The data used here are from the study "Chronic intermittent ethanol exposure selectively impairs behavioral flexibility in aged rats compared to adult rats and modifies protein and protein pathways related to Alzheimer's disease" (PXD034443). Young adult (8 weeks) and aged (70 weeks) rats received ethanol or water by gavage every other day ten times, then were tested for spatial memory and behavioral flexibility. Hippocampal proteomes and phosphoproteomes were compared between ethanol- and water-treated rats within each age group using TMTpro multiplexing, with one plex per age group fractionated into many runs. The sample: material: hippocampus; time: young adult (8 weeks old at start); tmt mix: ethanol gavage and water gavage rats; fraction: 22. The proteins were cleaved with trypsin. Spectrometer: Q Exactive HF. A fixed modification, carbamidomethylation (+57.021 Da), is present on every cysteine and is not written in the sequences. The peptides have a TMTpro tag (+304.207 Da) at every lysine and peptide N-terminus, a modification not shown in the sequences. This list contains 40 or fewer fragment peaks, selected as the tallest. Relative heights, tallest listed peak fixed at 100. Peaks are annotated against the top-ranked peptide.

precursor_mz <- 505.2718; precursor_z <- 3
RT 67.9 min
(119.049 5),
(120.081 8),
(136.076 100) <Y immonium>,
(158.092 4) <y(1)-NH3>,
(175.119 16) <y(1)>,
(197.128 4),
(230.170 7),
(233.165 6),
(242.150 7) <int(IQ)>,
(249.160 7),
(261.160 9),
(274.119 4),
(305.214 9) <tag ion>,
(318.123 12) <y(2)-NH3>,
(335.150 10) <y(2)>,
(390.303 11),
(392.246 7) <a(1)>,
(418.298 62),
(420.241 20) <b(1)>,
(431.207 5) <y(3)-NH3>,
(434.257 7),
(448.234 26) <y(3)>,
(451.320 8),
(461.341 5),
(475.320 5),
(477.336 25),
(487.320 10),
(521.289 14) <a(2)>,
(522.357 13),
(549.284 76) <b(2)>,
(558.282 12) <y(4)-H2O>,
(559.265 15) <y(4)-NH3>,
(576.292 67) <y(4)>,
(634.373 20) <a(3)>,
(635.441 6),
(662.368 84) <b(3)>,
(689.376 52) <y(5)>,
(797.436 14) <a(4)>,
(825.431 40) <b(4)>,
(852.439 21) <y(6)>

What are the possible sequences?
DELYIQLCR
Assignment confidence: 99%

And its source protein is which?
Rho GTPase-activating protein 39 (Arhgap39, A6HSD4), residues 777 to 785.

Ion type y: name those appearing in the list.
y1, y2, y3, y4, y5 and y6.

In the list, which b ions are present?
b1, b2, b3 and b4.

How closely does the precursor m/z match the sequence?
That is an error of +0.3 ppm, since the calculated m/z is 505.2716.